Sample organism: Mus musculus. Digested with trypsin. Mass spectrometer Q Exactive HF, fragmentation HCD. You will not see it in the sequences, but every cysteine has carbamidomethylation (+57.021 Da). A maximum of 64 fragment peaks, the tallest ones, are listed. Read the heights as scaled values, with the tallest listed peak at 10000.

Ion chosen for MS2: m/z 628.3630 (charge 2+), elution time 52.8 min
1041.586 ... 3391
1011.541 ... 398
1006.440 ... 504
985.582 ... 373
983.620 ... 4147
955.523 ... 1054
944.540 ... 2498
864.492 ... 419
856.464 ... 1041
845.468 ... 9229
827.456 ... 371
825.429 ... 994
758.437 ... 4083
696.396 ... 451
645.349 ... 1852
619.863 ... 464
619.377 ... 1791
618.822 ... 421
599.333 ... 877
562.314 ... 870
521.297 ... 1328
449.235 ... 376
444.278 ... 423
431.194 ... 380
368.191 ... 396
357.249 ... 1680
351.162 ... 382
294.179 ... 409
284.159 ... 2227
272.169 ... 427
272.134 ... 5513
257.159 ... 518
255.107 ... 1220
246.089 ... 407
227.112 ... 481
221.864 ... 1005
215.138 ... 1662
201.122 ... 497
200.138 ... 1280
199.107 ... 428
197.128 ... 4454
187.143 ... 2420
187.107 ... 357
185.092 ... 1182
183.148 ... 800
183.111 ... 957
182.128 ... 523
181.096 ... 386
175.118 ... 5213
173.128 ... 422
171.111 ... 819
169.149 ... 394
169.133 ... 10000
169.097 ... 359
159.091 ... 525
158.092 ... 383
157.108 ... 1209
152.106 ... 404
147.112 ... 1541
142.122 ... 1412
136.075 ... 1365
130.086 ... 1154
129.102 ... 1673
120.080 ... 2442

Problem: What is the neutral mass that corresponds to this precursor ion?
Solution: 1254.711 Da, which is the difference m/z − 1.00728 multiplied by 2.

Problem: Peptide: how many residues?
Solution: A total of 12 residues.

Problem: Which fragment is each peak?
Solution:
y1+ +K: 147.112
y3+ +PI: 357.249
y4+ +S: 444.278
y6+ +SN: 645.349
y7+ +L: 758.437
y8+ +S: 845.468
y9+ +V: 944.540
y10+ +P: 1041.586
y10++: 521.297
b2+ +LT: 215.138
y1-H2O+: 129.102
y1-NH3+: 130.086
y8-H2O+: 827.456
b2-H2O+: 197.128
b3-H2O+: 294.179
a2+: 187.143
internal-PVS: 284.159

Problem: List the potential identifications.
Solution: LTPVSLSNSPIK 99%

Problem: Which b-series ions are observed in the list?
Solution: b2.

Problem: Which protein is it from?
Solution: Transcriptional regulator ATRX (Atrx, Q61687), residues 582 to 593.

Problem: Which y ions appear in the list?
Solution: y1, y3, y4, y6, y7, y8, y9 and y10.